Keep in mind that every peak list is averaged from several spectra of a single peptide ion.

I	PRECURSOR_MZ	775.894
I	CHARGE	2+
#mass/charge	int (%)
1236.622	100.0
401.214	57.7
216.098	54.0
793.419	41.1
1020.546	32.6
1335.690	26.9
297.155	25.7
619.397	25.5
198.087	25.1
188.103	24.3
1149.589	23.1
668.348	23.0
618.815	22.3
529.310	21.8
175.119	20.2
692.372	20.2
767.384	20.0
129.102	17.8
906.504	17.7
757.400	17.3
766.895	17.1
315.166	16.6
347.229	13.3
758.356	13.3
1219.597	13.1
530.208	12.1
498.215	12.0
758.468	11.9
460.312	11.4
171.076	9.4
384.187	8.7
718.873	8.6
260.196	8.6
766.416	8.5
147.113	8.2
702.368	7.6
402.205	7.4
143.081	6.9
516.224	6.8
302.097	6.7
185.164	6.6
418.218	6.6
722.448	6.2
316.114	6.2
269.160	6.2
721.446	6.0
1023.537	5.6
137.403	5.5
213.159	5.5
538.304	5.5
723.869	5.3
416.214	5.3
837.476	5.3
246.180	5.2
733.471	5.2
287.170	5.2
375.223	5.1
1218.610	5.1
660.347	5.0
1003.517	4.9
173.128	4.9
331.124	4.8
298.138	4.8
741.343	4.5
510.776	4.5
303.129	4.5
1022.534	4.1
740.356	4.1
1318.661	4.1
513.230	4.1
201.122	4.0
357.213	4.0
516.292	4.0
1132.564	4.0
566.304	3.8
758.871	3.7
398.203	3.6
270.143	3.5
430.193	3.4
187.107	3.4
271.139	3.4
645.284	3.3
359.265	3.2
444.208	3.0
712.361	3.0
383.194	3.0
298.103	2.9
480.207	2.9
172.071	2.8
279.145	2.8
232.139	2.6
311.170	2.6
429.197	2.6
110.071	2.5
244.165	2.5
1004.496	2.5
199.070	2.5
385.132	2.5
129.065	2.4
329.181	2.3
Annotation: internal TV-CO 173.13 | y(1) 175.12 | internal VS 187.11 | a(2) 188.10 | b(2)-H2O 198.09 | b(2)-NH3 199.07 | internal TV 201.12 | b(2) 216.10 | a(3) 287.17 | b(3)-H2O 297.16 | b(3)-NH3 298.14 | internal NLT-H2O 311.17 | b(3) 315.17 | internal NLT 329.18 | internal SEN 331.12 | b(4)-H2O 384.19 | y(3) 401.21 | internal VSEN 430.19 | internal SENL 444.21 | y(8)++ 510.78 | b(5)-H2O 513.23 | y(4) 529.31 | y(10)++ 618.82 | b(6) 645.28 | y(11)++ 668.35 | y(5) 692.37 | y(12)++ 718.87 | b(7)-H2O 740.36 | b(7)-NH3 741.34 | parent-H2O++ 766.90 | parent-NH3++ 767.38 | y(6) 793.42 | y(7) 906.50 | y(8)-NH3 1003.52 | y(8) 1020.55 | b(10)-H2O 1132.56 | y(9) 1149.59 | y(10)-H2O 1218.61 | y(10)-NH3 1219.60 | y(10) 1236.62 | y(11)-NH3 1318.66 | y(11) 1335.69
Sequence: NTVSENLTYKPER
Confidence: 0.99
Could also be: none close
Calculated monoisotopic mass: 1549.7736 Da; Matched intensity: 65%; Bonds covered: 11 of 12; Source protein: Argininosuccinate synthase (argG, P0A6E4); Taxon: Escherichia coli

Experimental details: Sample from Escherichia coli. The technique used to fragment the peptides was HCD.